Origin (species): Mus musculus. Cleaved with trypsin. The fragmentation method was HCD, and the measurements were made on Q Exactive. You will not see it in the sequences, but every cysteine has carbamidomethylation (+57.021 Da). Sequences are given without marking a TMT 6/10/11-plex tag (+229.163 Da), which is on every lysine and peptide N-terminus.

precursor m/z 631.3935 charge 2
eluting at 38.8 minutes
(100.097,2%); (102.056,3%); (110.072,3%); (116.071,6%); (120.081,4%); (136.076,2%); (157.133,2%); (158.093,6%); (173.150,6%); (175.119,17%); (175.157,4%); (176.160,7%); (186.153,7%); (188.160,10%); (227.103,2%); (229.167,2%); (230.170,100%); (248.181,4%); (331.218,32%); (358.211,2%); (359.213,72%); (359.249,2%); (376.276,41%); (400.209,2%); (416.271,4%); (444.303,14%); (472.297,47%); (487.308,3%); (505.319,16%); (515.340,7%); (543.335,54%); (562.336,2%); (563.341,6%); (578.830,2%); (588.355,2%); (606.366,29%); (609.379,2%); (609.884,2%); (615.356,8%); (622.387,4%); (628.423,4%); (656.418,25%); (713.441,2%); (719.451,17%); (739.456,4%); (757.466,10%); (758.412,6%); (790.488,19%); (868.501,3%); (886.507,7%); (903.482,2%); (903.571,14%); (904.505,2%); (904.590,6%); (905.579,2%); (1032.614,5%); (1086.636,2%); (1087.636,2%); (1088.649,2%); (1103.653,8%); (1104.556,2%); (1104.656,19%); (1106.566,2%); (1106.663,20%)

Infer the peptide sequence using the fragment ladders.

With m/z 631.3935 and charge 2+, the precursor has a neutral mass of 1260.772 Da.

Series: y; read from: C-terminus; start: water plus a proton (19.018):
y1 376.276: +357.258 = K(+229.16)
y2 505.319: +129.043 = E
y3 606.366: +101.047 = T
y4 719.451: +113.085 = L/I
y5 790.488: +71.037 = A
y6 903.571: +113.083 = L/I
Subtract the last y ion from the whole peptide (MH+): 358.21 = E with the terminal +229.16

b ions read from the N-terminal end; the starting point is a proton (1.007):
b1 359.213: +358.206 = E with the terminal +229.16
b2 472.297: +113.084 = L/I
b3 543.335: +71.038 = A
b4 656.418: +113.083 = L/I
b5 757.466: +101.048 = T
b6 886.507: +129.041 = E
From the last b ion to the whole peptide (MH+ - H2O): 357.26 = K(+229.16)

Peptide matched to the spectrum: ELALTEK, computed mass 1260.769 Da. The ladders do not distinguish L from I.

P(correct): 99%
Explained peaks: 230.17 = tag ion, 359.21 = b1, 543.34 = b3, 472.30 = b2, 376.28 = y1, 331.22 = a1, 606.37 = y3, 656.42 = b4, 790.49 = y5, 719.45 = y4, 505.32 = y2, 903.57 = y6, 444.30 = a2, 757.47 = b5, 886.51 = b6, 515.34 = a3, 739.46 = b5-H2O, 622.39 = precursor-H2O++, 628.42 = a4, 102.06 = immonium E, 868.50 = b6-H2O, 487.31 = y2-H2O, 588.36 = y3-H2O, 359.25 = y1-NH3